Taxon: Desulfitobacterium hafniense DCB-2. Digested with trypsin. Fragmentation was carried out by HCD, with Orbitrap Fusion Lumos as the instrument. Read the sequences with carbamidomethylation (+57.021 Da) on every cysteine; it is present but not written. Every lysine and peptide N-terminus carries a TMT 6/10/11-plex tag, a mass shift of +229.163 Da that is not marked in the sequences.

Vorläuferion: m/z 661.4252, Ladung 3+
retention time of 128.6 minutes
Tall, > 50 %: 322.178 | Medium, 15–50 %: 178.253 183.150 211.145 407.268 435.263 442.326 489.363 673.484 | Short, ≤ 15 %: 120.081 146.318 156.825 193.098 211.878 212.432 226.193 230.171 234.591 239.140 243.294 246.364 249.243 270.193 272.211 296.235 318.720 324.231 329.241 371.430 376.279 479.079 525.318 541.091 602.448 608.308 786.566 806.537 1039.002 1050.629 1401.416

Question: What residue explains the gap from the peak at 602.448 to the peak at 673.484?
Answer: A residue mass of 71.037, that of alanine (A), matches the observed gap of 71.036.

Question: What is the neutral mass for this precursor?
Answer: Take the m/z, subtract 1.00728, multiply what remains by 3, and you get 1981.254 Da.

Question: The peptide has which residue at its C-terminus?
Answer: That is lysine (K).

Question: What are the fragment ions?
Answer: 376.279 y1 +K, 489.363 y2 +L, 602.448 y3 +L, 673.484 y4 +A, 786.566 y5 +I, 329.241 b1 +V, 442.326 b2 +I, 806.537 b6, 608.308 internal PPLGNE, 120.081 immonium F, 230.171 cleaved tag

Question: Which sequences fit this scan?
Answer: VIPPLGNEFIALLK
Match confidence: secure